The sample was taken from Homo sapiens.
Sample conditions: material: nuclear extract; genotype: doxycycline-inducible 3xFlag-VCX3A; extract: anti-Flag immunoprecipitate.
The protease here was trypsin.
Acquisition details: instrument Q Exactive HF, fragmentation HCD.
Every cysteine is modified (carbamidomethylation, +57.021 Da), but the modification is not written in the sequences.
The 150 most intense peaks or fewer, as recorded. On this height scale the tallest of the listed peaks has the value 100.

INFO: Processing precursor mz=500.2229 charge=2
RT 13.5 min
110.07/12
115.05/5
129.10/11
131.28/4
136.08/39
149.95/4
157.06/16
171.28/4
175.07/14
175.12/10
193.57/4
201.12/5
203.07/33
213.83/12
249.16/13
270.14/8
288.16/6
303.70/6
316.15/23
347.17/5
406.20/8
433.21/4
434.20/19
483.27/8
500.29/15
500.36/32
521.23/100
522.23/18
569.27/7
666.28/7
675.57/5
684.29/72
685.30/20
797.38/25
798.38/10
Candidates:
  SDLYSSGRD (secure)
Matched intensity: 67%
Source protein: RNA-binding motif protein, X chromosome (RBMX, P38159)
Measured neutral mass: 998.431 Da
Order not shown by the fragments: S1-D2, G7-D9
Marked peaks: 521.23 y(5) | 684.29 y(6) | 136.08 imm. Y | 203.07 b(2) | 797.38 y(7) | 316.15 b(3) | 685.30 y(6)+i | 434.20 y(4) | 522.23 y(5)+i | 175.07 a(2) | 798.38 y(7)+i | 666.28 y(6)-H2O | 288.16 a(3) | 347.17 y(3)